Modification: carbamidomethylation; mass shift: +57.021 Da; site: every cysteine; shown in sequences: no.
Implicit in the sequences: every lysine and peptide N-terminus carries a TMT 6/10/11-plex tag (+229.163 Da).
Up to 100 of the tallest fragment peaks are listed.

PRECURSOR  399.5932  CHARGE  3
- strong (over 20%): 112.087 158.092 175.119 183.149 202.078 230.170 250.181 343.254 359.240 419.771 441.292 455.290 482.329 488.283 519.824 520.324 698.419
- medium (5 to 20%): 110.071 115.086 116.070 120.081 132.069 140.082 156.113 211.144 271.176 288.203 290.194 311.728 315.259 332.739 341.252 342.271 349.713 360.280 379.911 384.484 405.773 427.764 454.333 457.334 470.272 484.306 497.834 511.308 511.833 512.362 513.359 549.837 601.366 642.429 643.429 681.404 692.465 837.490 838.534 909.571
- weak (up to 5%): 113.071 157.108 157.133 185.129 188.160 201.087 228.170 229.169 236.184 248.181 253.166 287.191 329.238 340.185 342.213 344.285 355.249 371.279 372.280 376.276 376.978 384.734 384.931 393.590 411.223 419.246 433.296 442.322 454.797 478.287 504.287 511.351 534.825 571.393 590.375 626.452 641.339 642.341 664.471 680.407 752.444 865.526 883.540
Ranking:
1) IRPIEALR, probability 99%
Molecular formula: C51[13C]4H98N15[15N]O13
Calculated mass: 1195.7604 Da
Matched intensity: 59%
Residues the ladder does not order: none
Fragment assignments: 175.119 (y1) | 288.203 (y2) | 359.240 (y3) | 488.283 (y4) | 601.366 (y5) | 698.419 (y6) | 349.713 (y6++) | 427.764 (y7++) | 343.254 (b1) | 250.181 (b2++) | 355.249 (b4++) | 838.534 (b5) | 419.771 (b5++) | 909.571 (b6) | 455.290 (b6++) | 511.833 (b7++) | 157.108 (y1-H2O) | 158.092 (y1-NH3) | 271.176 (y2-NH3) | 342.213 (y3-NH3) | 470.272 (y4-H2O) | 680.407 (y6-H2O) | 837.490 (y7-NH3) | 482.329 (b2-NH3) | 290.194 (b3-NH3++) | 692.465 (b4-NH3) | 315.259 (a1) | 393.590 (prec-H2O+++) | 157.133 (internal AL-CO) | 183.149 (internal PI-CO) | 185.129 (internal AL) | 201.087 (internal EA) | 211.144 (internal PI) | 340.185 (internal PIE) | 411.223 (internal PIEA) | 112.087 (imm(R-NH3)) | 230.170 (cleaved tag)

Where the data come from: Sample organism: Chryseobacterium sp. P567. Proteolysis was carried out with trypsin. Setup: Orbitrap Exploris 480, HCD.